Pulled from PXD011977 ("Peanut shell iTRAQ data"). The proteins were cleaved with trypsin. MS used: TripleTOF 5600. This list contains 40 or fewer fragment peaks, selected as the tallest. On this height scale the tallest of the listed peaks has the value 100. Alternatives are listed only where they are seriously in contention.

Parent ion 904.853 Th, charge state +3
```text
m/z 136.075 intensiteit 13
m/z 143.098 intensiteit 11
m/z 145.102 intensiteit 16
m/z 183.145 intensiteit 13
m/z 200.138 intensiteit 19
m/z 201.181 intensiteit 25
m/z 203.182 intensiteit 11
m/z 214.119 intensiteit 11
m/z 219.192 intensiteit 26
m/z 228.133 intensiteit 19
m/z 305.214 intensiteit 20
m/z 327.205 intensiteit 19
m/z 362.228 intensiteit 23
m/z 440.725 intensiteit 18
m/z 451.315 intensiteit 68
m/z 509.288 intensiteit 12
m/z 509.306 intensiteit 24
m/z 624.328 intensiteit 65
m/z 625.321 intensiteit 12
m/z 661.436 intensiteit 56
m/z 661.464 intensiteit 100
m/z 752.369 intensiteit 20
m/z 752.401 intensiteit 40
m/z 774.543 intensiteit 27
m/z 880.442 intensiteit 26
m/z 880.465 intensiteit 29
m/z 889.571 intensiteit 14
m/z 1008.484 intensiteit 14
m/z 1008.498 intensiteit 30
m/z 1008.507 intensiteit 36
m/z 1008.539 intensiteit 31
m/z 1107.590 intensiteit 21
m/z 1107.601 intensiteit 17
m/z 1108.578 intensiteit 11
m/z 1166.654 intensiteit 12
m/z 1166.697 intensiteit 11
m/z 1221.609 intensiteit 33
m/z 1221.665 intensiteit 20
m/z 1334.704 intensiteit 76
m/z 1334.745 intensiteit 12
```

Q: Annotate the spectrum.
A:
451.315  y1 +K(+304.21)
661.464  y3 +PI
774.543  y4 +L
889.571  y5 +D
1166.654  y7 +NY
362.228  b1 +(+304.21)-G
509.306  b2 +F
624.328  b3 +D
752.401  b4 +Q
880.442  b5 +Q
1008.507  b6 +Q
1107.590  b7 +V
1221.609  b8 +N
1334.704  b9 +L
200.138  internal QV-CO
214.119  internal VN
228.133  internal QV
327.205  internal VNL
136.075  imm Y
305.214  tag ion

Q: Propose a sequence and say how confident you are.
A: (+304.21)-GFDQQQVNLVINYDLPIK(+304.21) (confidence 99%)

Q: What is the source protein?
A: RNA helicase (Ahy_A02g005555, A0A445E6Z9), residues 443 to 460 (not unique: other genes encoding it, 2).

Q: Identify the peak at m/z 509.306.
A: At m/z 509.306 the ion is b2, which denotes the first 2 residues (GF), charge 1+.

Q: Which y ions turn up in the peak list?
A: y1, y3, y4, y5 and y7.

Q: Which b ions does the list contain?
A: b1, b2, b3, b4, b5, b6, b7, b8 and b9.